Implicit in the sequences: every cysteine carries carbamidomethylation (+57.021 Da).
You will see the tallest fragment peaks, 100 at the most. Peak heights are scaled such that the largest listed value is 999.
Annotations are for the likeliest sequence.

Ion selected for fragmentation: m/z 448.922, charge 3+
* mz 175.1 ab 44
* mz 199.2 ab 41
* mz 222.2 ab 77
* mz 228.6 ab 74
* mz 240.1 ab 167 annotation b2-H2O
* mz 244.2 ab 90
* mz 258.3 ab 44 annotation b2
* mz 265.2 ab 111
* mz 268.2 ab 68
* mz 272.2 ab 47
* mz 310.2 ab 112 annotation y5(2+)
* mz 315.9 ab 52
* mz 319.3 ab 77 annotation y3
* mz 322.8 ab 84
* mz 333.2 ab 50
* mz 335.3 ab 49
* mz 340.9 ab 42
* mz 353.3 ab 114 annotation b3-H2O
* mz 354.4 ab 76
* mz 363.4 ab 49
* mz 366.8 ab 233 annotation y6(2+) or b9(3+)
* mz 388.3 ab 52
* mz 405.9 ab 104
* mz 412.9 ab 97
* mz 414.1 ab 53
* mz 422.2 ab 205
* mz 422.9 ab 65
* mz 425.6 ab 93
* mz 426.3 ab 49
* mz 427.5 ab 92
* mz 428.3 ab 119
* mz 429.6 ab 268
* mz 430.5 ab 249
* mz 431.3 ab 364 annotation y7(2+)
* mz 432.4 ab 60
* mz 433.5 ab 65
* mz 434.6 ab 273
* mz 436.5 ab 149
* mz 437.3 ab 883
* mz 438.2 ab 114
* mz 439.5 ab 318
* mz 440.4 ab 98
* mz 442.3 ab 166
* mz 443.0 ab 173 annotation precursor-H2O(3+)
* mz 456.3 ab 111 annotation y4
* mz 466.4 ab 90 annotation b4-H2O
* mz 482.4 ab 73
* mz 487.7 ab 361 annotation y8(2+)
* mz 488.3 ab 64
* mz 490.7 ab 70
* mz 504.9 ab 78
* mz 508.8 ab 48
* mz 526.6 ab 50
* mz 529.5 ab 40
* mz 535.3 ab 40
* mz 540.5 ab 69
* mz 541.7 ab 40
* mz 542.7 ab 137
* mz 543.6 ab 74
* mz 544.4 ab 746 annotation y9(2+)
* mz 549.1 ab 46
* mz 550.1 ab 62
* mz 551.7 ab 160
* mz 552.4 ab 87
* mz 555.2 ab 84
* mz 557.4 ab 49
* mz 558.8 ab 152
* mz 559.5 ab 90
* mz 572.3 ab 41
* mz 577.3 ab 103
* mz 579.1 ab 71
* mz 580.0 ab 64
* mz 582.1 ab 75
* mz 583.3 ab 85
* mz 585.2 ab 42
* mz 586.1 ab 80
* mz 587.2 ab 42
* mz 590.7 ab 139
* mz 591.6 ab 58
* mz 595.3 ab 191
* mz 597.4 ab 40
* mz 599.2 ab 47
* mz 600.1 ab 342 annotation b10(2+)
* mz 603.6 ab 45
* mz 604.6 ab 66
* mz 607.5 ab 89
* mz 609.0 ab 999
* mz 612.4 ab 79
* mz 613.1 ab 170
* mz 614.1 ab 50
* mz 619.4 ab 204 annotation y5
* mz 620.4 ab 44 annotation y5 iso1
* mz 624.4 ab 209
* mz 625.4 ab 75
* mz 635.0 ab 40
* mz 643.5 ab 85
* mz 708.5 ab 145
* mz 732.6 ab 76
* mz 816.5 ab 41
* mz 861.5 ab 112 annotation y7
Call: EKIIEIYHATK
Match probability: 99%
Modifications: none | Calculated monoisotopic mass: 1343.7449 Da | Share of listed intensity explained: 26% | Bonds covered: 7 of 10 | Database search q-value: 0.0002 | Observed mass: 1343.744 Da

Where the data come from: Taxon: Staphylococcus aureus subsp. aureus str. Newman. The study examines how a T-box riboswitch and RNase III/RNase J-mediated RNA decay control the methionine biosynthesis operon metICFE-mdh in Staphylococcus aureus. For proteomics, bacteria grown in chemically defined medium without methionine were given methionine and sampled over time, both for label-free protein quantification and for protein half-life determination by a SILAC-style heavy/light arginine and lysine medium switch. Glass-bead lysis, TCEP reduction, iodoacetamide alkylation, tryptic in-solution digest, C18 ZipTip desalting; nanoLC (20 cm C18, 180 min acetonitrile gradient) on Orbitrap Elite/Velos Pro, full scan at 60,000 resolution, top-20 CID MS/MS in ion trap. Digestion of the proteins employed trypsin. The data were collected using CID fragmentation. Low-resolution MS/MS; allow 0.5 m/z on fragment masses.